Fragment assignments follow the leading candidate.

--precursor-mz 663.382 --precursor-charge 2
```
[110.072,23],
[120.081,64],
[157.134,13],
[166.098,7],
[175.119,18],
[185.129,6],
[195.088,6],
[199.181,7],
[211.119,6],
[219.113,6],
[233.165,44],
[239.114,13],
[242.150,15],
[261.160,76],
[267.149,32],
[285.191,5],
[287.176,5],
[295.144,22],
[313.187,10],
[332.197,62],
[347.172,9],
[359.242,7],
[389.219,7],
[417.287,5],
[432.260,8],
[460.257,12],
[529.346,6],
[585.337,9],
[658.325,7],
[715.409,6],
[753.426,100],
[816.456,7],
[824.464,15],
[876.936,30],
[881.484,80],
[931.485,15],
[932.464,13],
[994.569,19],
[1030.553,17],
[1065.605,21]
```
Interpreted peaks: 120.081 (immonium F), 157.134 (int AI-CO), 175.119 (y1), 185.129 (int AI), 219.113 (int FA), 233.165 (a2), 242.150 (int AIG), 261.160 (b2), 313.187 (int AIGA), 332.197 (b3), 359.242 (y3), 389.219 (int FAIG), 585.337 (y5), 753.426 (y7), 824.464 (y8), 881.484 (y9), 994.569 (y10), 1065.605 (y11)
Match: LFAIGAPAPEALR, 0.99
Chemical formula: C62H100N16O16; Calculated monoisotopic mass: 1324.7503 Da; Protein's organism: Paracoccus denitrificans; Neutral mass: 1324.749 Da

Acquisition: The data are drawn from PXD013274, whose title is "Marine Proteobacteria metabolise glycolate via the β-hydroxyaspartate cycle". Species sampled: Paracoccus denitrificans PD1222. The sample: strain: PD1222; material: cells; time: mid-exponential phase; extract: SDS lysate, tryptic peptides (SP3). The protease used was trypsin. MS used: Q Exactive.